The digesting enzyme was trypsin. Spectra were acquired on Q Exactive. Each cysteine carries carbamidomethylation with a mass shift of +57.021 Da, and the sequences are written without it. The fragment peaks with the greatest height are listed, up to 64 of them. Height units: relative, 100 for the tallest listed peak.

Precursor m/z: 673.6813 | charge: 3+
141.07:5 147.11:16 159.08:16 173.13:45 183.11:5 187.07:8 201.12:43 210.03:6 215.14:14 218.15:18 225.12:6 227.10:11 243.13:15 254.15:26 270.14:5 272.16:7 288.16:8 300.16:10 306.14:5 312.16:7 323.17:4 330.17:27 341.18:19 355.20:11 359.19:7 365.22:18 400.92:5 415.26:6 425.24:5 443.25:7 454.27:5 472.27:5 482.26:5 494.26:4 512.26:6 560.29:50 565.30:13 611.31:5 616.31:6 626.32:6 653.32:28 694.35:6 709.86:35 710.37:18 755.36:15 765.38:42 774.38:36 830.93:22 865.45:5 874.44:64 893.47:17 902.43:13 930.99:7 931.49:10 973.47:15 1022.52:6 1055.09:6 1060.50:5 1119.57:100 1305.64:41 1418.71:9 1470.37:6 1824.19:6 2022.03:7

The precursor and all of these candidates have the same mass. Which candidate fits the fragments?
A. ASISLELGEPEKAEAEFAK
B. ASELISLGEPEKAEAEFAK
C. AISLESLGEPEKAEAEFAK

Candidate A, ASISLELGEPEKAEAEFAK.

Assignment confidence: 99%
Peaks accounted for:
mz,ion
141.07,b2-H2O
147.11,y1
159.08,b2
183.11,y3²⁺
187.07,int(GE)
201.12,y2-NH3
215.14,int(LE-CO)
218.15,y2
225.12,int(LE-H2O)
227.10,int(EP)
243.13,int(LE)
254.15,b3-H2O
270.14,int(SIS-H2O)
272.16,b3
288.16,int(SIS)
300.16,int(ELG)
312.16,int(SLE-H2O)
330.17,int(SLE)
341.18,b4-H2O
355.20,int(PEK)
359.19,b4
365.22,y3
443.25,int(ISLE)
454.27,b5-H2O
472.27,b5
494.26,y4
560.29,y10²⁺
565.30,y5
616.31,y11-NH3²⁺
626.32,int(PEKAEA)
653.32,y12²⁺
694.35,y6
709.86,y13²⁺
765.38,y7
774.38,y14²⁺
830.93,y15²⁺
865.45,y16-H2O²⁺
874.44,y16²⁺
893.47,y8
930.99,y17²⁺
931.49,y17²⁺ iso1
1022.52,y9
1119.57,y10
1305.64,y12
1418.71,y13